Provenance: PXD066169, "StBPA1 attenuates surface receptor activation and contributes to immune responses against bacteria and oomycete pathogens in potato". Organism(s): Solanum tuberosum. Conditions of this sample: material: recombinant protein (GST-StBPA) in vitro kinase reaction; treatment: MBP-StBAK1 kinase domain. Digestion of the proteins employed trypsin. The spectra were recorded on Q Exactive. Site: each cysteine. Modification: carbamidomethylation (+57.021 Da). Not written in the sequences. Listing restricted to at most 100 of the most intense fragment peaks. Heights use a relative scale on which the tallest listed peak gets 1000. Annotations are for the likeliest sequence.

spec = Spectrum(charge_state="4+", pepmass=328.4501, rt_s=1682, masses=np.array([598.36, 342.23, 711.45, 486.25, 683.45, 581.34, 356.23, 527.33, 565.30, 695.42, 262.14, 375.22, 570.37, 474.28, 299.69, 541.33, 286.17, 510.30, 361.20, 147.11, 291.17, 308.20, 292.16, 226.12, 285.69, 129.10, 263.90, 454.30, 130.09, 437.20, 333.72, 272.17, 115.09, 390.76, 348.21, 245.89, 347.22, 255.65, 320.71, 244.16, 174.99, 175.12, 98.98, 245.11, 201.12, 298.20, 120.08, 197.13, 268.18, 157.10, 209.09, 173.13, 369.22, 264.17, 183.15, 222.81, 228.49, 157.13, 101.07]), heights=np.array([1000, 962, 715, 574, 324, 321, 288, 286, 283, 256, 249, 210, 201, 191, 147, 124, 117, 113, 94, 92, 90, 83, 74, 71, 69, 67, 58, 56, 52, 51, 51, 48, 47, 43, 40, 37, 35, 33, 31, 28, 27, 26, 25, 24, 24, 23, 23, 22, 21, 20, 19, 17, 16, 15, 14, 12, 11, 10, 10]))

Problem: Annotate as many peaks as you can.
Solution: 147.11 [y1], 262.14 [y2], 375.22 [y3], 527.33 [b4], 264.17 [b4^2], 598.36 [b5], 299.69 [b5^2], 711.45 [b6], 356.23 [b6^2], 129.10 [y1-H2O], 130.09 [y1-NH3], 245.11 [y2-NH3], 486.25 [y4-NH3], 292.16 [y5-NH3^2], 268.18 [b2-NH3], 510.30 [b4-NH3], 255.65 [b4-NH3^2], 581.34 [b5-NH3], 291.17 [b5-NH3^2], 347.22 [b6-H2O^2], 570.37 [a5], 683.45 [a6], 226.12 [PQ internal], 101.07 [immonium Q]

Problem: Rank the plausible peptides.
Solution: KRIEAIPQIDK (almost certain)